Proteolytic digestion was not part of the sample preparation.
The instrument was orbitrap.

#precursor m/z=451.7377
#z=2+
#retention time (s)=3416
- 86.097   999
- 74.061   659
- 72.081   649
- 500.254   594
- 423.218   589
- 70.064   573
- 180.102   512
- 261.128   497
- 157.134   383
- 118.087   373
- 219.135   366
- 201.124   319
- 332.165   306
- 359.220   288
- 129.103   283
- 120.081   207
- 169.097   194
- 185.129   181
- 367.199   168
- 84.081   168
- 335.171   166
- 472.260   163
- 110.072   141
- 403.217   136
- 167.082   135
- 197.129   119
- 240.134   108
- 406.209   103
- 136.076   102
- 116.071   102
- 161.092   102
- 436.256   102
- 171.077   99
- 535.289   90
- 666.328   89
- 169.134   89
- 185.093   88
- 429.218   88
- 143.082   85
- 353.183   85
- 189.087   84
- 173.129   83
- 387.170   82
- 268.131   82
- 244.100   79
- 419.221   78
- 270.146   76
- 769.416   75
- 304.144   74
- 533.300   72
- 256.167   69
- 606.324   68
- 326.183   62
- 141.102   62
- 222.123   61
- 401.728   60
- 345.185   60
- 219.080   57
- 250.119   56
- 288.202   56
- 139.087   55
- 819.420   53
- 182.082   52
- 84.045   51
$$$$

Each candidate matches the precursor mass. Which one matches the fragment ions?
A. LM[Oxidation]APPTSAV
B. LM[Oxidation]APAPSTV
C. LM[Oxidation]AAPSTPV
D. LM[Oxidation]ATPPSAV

The answer is B. Totals of matched b and y ions: 4 for A, 7 for B, 5 for C and 3 for D.

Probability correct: 0.99
What each peak is: y1 = 118.087; y2 = 219.135; y4 = 403.217; b2 = 261.128; b3 = 332.165; b4 = 429.218; b5 = 500.254; y2-H2O = 201.124; b2-CH4SO = 197.129; b5-CH4SO = 436.256; b7-H2O = 666.328; a5 = 472.260; int(AP-CO) = 141.102; int(ST-CO) = 161.092; int(PS-H2O) = 167.082; int(AP) = 169.097; int(ST-H2O) = 171.077; int(PS) = 185.093; int(ST) = 189.087; int(M[Oxidation]A) = 219.080; int(APA) = 240.134; int(PAPS) = 353.183; int(M[Oxidation]APA) = 387.170; Imm-P = 70.064; Imm-V = 72.081; Imm-T = 74.061; Imm-L/I = 86.097